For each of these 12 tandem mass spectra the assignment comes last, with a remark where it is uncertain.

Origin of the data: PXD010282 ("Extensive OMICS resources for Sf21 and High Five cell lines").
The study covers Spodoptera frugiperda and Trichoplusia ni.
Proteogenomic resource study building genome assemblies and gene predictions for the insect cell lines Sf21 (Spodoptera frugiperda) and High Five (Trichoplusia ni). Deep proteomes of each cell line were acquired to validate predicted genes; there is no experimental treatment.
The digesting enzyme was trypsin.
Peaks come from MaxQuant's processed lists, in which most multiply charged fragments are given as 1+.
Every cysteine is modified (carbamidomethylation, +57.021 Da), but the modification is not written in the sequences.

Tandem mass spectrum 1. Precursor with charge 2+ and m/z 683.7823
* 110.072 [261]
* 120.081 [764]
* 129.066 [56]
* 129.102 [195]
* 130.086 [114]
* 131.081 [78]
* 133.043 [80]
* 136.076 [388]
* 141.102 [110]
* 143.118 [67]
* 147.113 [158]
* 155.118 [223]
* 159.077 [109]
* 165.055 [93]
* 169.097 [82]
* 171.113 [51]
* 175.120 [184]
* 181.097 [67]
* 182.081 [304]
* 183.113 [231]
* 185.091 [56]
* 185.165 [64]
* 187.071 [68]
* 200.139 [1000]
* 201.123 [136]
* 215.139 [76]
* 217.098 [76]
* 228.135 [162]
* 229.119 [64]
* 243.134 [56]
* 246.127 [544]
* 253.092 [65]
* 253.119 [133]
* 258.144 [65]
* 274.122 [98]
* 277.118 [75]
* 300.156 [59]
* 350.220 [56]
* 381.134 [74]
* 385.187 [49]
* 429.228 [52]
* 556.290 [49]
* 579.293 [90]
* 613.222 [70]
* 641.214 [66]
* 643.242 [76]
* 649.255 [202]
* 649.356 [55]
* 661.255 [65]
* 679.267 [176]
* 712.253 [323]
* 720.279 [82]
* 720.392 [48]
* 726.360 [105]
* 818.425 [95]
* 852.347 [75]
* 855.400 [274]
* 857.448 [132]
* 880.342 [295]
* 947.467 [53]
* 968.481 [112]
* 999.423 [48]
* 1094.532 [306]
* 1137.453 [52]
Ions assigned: none
Putative peptide: no confident match

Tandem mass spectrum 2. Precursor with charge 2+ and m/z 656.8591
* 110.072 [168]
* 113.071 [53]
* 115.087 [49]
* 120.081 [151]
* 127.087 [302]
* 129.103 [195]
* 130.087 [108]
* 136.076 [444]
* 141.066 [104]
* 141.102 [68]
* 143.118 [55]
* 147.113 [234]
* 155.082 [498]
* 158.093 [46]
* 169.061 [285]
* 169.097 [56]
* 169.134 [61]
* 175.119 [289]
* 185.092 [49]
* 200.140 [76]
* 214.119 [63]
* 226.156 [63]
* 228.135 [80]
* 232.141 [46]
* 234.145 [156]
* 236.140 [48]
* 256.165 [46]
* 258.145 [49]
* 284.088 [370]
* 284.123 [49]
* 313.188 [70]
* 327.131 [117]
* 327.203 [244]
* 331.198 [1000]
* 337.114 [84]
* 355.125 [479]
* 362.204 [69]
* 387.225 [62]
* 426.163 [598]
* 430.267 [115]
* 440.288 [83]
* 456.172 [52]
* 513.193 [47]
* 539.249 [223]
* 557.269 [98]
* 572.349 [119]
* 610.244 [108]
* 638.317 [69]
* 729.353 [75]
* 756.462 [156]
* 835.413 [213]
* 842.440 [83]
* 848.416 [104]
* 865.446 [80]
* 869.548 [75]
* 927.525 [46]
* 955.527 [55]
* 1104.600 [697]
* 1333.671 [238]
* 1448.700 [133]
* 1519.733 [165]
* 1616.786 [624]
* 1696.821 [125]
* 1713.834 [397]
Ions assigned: none
Putative peptide: unknown

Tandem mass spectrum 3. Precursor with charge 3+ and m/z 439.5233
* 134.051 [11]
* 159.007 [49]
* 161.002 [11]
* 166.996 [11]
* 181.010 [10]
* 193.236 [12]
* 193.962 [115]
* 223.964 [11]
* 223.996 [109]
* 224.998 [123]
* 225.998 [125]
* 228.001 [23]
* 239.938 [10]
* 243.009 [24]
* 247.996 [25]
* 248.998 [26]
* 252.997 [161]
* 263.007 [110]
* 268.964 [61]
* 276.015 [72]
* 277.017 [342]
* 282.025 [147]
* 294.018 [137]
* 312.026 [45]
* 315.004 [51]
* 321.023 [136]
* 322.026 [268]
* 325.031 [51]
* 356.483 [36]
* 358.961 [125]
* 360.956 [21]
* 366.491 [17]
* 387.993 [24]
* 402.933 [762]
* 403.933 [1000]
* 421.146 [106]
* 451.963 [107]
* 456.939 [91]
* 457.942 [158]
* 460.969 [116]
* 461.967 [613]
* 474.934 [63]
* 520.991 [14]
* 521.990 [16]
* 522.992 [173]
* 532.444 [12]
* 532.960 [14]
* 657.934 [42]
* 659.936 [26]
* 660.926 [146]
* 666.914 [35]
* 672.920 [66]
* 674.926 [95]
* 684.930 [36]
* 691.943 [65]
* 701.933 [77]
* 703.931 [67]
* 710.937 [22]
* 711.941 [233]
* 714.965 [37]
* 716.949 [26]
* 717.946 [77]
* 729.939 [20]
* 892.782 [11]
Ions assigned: none
Putative peptide: unassigned

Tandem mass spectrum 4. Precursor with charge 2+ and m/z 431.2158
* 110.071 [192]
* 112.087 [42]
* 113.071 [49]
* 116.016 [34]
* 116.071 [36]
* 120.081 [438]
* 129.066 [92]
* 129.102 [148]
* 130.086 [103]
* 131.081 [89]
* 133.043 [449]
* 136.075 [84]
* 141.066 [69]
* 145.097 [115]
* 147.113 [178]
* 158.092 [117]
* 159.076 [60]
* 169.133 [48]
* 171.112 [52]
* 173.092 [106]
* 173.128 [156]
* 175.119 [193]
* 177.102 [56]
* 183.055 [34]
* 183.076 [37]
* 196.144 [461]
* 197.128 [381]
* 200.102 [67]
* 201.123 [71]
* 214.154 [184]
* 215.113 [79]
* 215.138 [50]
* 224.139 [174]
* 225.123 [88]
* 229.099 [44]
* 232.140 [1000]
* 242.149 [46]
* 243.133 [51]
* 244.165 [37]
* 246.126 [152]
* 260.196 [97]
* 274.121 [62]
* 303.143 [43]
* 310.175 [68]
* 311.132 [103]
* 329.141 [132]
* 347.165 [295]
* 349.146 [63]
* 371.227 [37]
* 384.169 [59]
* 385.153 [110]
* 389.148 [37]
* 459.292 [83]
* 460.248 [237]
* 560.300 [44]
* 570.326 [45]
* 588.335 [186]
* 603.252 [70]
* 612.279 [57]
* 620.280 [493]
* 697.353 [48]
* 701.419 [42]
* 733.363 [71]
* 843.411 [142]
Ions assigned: 175.119: y1 +R | 232.140: y2 +G | 347.165: y3 +D | 460.248: y4 +L | 620.280: y5 +C | 733.363: y6 +L | 242.149: b2 +QL | 158.092: y1-17 | 215.113: y2-17 | 603.252: y5-17 | 224.139: b2-18 | 225.123: b2-17 | 384.169: b3-18 | 385.153: b3-17 | 612.279: b5-18 | 214.154: a2 | 389.148: int. CLD | 112.087: imm. R-17 | 133.043: imm. C(cam)
Putative peptide: QLCLDGR
Probability: 98%
Mods: only the fixed ones; Matched intensity: 45%; Bond coverage: 6 of 6

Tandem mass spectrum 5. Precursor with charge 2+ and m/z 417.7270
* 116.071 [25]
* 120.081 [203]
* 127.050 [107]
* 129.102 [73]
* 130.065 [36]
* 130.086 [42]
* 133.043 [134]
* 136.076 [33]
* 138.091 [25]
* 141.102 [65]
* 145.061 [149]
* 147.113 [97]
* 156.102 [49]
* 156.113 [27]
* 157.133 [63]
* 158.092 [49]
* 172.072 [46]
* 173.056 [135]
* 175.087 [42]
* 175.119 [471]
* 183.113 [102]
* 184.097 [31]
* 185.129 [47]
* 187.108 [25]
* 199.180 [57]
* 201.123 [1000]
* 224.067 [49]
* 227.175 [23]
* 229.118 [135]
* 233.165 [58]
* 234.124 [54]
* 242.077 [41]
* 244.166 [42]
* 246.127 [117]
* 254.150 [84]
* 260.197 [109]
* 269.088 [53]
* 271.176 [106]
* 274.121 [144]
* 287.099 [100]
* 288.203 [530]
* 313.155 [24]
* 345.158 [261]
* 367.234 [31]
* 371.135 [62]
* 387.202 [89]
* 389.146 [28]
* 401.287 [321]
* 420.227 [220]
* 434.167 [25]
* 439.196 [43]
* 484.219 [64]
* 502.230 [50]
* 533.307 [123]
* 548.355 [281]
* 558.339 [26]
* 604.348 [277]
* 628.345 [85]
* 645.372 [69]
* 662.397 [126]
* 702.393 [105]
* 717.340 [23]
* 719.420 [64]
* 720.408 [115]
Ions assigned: none
Putative peptide: no confident match

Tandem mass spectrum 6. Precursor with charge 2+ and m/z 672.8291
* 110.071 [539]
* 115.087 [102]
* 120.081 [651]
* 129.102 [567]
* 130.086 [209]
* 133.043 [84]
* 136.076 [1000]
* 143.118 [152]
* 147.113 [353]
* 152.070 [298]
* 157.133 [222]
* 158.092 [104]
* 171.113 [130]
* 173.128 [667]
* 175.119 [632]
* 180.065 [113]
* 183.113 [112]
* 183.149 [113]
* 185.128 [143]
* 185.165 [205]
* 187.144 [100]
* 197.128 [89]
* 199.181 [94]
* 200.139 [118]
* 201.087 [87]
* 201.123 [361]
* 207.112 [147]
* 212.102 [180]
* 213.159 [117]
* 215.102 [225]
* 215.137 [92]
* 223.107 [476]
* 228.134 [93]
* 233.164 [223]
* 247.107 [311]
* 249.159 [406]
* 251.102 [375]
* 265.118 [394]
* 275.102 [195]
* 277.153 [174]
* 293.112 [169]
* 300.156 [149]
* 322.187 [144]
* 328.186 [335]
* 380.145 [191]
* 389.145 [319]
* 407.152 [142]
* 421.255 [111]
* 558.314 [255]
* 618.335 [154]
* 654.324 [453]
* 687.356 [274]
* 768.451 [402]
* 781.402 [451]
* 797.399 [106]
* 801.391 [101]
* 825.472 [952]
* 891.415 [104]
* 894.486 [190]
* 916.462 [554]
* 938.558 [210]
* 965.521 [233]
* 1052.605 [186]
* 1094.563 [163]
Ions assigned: none
Putative peptide: no peptide assigned

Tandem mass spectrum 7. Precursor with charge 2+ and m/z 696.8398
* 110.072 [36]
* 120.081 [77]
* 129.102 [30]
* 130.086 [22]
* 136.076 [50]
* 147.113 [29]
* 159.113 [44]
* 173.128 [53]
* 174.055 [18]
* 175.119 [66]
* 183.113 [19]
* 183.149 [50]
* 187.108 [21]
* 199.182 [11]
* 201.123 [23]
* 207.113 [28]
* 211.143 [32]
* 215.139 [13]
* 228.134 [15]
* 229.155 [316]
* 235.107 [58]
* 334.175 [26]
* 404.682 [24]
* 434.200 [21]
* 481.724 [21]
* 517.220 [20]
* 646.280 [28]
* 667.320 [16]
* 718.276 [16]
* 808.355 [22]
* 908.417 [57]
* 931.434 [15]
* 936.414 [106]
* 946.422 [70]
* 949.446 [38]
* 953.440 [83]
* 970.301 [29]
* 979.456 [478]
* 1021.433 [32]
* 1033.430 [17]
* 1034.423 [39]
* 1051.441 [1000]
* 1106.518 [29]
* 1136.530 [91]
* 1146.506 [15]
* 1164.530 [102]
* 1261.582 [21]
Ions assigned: none
Putative peptide: no peptide assigned

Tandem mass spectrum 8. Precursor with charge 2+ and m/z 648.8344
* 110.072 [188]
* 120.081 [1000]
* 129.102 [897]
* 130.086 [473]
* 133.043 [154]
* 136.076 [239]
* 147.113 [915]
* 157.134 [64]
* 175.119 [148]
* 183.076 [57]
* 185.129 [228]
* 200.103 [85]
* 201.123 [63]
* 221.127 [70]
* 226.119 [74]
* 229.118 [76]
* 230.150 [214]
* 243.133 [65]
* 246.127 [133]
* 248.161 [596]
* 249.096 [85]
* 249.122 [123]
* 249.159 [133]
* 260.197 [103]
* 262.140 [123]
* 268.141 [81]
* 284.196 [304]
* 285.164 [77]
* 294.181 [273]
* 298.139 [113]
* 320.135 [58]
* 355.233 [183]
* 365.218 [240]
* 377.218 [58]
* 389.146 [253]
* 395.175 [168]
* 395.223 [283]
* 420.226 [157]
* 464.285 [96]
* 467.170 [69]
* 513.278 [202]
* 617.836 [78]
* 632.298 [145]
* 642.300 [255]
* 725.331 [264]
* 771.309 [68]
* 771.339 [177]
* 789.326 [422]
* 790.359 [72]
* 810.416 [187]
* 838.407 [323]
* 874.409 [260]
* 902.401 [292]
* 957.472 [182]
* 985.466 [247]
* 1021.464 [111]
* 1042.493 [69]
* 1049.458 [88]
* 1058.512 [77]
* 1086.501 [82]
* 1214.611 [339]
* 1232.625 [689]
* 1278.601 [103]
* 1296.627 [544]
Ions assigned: 147.113: y1 +K | 248.161: y2 +T | 395.223: y3 +F | 285.164: b2 +QR | 513.278: b4 +ID | 395.175: b6^2+ +EM(+15.99) | 129.102: y1-18 | 130.086: y1-17 | 230.150: y2-18 | 377.218: y3-18 | 268.141: b2-17 | 771.339: b6-18 | 120.081: imm. F
Putative peptide: QRIDEM(+15.99)IFTK
Probability: 90%
Mods: oxidation on M6; Matched intensity: 37%; Bond coverage: 6 of 9

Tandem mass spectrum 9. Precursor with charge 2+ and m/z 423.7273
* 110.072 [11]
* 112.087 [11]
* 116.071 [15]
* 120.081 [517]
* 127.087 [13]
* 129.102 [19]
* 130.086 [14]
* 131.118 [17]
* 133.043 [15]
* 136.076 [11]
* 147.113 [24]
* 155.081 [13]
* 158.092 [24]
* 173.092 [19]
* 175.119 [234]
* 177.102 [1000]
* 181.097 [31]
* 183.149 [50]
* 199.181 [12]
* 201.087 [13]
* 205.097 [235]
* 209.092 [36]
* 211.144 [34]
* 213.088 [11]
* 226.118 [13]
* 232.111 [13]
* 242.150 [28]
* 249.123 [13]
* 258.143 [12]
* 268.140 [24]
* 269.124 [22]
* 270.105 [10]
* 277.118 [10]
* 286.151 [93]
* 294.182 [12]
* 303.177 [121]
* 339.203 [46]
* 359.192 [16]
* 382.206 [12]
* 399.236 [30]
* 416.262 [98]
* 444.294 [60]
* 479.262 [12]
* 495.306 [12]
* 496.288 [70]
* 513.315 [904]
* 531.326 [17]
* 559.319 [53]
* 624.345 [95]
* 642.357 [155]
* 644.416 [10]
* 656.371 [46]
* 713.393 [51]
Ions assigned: 175.119: y1 +R | 303.177: y2 +Q | 416.262: y3 +L | 513.315: y4 +P | 642.357: y5 +E | 205.097: b2 +GF | 158.092: y1-17 | 286.151: y2-17 | 399.236: y3-17 | 495.306: y4-18 | 496.288: y4-17 | 624.345: y5-18 | 177.102: a2 | 183.149: int. PL-28 | 211.144: int. PL | 242.150: int. LQ | 249.123: int. FE-28 | 277.118: int. FE | 339.203: int. PLQ | 112.087: imm. R-17 | 120.081: imm. F
Putative peptide: GFEPLQR
Probability: 95%
Mods: none; Matched intensity: 85%; Bond coverage: 5 of 6

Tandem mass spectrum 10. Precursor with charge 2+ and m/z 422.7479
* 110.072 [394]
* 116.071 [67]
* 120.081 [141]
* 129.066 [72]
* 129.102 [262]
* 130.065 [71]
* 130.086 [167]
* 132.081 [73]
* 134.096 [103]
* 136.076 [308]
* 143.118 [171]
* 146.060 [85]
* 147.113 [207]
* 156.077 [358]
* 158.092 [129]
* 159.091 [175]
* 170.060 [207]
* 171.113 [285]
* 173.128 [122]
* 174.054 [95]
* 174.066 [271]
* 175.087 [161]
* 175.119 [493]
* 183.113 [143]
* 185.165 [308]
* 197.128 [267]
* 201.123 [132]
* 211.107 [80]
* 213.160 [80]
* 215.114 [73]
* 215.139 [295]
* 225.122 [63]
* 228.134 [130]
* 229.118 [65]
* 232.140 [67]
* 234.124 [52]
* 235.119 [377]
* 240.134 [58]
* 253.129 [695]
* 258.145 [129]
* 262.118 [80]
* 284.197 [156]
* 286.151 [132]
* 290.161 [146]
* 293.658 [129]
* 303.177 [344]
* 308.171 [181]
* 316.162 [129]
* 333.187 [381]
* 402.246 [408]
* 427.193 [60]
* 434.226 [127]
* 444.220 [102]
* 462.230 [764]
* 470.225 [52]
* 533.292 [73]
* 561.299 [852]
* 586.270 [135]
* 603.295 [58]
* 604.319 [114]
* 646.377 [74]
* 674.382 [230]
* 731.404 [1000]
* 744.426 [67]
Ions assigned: 175.119: y1 +R | 232.140: y2 +G | 333.187: y3 +T | 462.230: y4 +E | 561.299: y5 +V | 674.382: y6 +L | 731.404: y7 +G | 171.113: b2 +LG | 284.197: b3 +L | 158.092: y1-17 | 215.114: y2-17 | 316.162: y3-17 | 444.220: y4-18 | 143.118: a2
Putative peptide: LGLVETGR
Probability: 99%
Mods: none; Matched intensity: 37%; Bond coverage: 7 of 7

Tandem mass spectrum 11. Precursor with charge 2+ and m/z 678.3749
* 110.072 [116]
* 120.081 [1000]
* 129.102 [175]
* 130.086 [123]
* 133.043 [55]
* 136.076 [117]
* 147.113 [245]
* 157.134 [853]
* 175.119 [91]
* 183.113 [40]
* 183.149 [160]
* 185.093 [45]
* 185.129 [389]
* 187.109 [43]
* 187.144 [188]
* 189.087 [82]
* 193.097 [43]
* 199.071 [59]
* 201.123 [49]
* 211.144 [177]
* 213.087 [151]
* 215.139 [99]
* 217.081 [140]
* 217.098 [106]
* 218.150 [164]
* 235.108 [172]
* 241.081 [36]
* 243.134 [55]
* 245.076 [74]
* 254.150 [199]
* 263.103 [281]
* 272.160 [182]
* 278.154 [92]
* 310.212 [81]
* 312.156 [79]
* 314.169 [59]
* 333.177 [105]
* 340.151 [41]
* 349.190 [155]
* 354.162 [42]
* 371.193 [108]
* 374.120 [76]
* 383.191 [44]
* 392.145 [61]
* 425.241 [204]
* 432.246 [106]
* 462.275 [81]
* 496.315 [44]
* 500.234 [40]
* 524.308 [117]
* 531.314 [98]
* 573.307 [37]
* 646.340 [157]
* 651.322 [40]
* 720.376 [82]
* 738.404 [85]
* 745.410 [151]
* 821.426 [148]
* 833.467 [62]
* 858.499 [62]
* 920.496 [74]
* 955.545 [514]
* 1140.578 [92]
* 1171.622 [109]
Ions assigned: none
Putative peptide: unassigned

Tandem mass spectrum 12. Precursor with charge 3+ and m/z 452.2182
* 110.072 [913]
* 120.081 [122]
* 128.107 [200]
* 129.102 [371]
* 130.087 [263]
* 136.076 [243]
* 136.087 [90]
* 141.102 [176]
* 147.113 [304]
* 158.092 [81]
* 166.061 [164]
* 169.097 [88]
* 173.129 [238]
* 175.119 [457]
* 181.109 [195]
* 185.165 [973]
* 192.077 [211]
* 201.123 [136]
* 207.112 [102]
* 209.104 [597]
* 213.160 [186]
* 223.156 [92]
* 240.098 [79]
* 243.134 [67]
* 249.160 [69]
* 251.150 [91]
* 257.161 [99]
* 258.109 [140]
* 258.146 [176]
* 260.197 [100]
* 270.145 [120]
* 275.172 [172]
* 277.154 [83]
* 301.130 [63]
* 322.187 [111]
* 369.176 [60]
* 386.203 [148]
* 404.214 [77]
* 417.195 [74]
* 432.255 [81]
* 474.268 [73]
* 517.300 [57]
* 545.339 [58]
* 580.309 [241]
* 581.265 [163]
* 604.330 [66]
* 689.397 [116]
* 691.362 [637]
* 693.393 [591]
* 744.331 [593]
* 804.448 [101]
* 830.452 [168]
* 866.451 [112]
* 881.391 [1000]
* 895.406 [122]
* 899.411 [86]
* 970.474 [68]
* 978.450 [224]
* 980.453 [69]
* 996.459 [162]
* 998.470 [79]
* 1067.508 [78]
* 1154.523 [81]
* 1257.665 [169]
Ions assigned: none
Putative peptide: no peptide assigned